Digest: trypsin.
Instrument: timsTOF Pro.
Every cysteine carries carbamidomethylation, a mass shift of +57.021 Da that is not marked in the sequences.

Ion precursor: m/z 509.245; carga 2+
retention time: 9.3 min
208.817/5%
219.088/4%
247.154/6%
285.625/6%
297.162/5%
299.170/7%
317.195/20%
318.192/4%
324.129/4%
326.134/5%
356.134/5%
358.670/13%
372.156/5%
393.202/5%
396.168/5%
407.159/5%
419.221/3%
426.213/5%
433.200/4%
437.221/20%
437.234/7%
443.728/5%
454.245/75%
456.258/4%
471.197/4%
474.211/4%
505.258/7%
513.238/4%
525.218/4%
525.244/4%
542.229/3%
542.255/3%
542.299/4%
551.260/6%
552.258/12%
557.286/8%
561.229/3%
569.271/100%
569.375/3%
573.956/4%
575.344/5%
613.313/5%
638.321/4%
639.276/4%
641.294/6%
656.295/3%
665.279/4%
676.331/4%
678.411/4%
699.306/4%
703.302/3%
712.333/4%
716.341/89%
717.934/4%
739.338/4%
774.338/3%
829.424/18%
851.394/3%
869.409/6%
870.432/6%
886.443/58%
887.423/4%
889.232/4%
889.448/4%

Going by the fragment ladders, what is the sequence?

The precursor at m/z 509.245, charge 2+, has a neutral mass of 1016.475 Da.

The y series is read from the C-terminus and starts from water plus a proton (19.018):
y? 317.195: +298.177 = an open gap
y? 454.245: +137.050 = H
y? 569.271: +115.026 = D
y? 716.341: +147.070 = F
y? 829.424: +113.083 = L/I
y? 886.443: +57.019 = G
Between the last y ion and the whole peptide (MH+): 131.04 = M

Reading, N- to C-terminus: MGLFDH<gap 298.177> (unresolved stretches are given as masses). I and L are not distinguished.

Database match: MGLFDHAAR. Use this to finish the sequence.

298.177: AAR, 298.175 by calculation
Peptide mass: 1016.486 Da (calculated).

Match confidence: 0.99
Peak assignments: y3 at 317.195, int DHA at 324.129, y6^2 at 358.670, y4-17 at 437.221, y8^2 at 443.728, y4 at 454.245, int FDHA at 471.197, int LFDH at 513.238, y5-18 at 551.260, y5-17 at 552.258, y5 at 569.271, y6-17 at 699.306, y6 at 716.341, y7 at 829.424, y8-17 at 869.409, y8 at 886.443